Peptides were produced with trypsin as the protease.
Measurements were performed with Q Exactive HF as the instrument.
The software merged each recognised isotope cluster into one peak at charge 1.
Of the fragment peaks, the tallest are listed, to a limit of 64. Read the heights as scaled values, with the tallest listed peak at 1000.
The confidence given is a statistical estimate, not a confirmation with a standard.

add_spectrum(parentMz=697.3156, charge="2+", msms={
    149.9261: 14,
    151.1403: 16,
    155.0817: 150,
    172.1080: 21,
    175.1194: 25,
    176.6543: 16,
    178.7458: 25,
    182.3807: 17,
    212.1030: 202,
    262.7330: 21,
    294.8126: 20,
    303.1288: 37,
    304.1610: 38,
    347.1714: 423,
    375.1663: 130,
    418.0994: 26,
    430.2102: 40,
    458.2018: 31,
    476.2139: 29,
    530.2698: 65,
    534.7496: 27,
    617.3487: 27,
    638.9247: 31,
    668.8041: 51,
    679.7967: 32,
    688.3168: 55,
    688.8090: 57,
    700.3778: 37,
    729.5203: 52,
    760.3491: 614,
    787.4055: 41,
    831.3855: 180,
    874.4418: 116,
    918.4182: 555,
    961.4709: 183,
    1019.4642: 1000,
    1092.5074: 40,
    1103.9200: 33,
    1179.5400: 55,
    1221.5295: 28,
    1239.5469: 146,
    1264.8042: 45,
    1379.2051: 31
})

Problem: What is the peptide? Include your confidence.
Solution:
- GPGYTSAPTEEER (prob. 0.99)

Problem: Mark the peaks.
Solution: 155.0817 b(2), 175.1194 y(1), 212.1030 b(3), 304.1610 y(2), 347.1714 a(4), 375.1663 b(4), 458.2018 b(5)-H2O, 476.2139 b(5), 668.8041 y(12)^2, 688.3168 precursor-H2O^2, 688.8090 precursor-NH3^2, 760.3491 y(6), 831.3855 y(7), 918.4182 y(8), 1019.4642 y(9), 1221.5295 y(11)-H2O, 1239.5469 y(11)

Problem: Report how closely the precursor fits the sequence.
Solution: The m/z calculates to 697.3151, so the error is +0.7 ppm.